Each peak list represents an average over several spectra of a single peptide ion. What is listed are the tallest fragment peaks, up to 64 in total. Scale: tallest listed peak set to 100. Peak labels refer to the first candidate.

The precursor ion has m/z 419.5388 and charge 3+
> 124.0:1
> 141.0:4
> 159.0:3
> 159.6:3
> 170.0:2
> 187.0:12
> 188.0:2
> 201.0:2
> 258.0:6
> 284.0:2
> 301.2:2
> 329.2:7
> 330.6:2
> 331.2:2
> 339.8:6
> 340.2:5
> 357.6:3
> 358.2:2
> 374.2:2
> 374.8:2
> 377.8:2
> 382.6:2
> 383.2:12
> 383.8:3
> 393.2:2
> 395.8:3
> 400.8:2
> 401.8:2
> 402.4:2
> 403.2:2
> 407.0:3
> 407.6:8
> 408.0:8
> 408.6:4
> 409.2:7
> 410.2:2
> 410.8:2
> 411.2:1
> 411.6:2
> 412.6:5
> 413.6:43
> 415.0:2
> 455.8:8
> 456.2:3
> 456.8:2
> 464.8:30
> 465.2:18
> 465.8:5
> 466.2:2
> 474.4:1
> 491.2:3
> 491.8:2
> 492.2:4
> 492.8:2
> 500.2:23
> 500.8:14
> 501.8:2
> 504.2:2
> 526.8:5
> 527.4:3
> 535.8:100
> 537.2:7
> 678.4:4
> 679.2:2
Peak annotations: b2 = 187.0, b3 = 258.0, b4 = 329.2, y6^2 = 339.8, y7^2 = 383.2, precursor-H2O^3 = 413.6, y8^2 = 464.8, y9^2 = 500.2, y10^2 = 535.8, y6 = 678.4
First choice: GEAAYSPATPHR
Confidence: 0.99
Close rivals: none
Mods: none
Calculated mass: 1255.5945 Da
Intensity explained: 56%
Bonds covered: 5 of 11

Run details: The origin of the sample is Danio rerio. Fragmentation method: CID. Fragment m/z values are accurate only to about 0.5.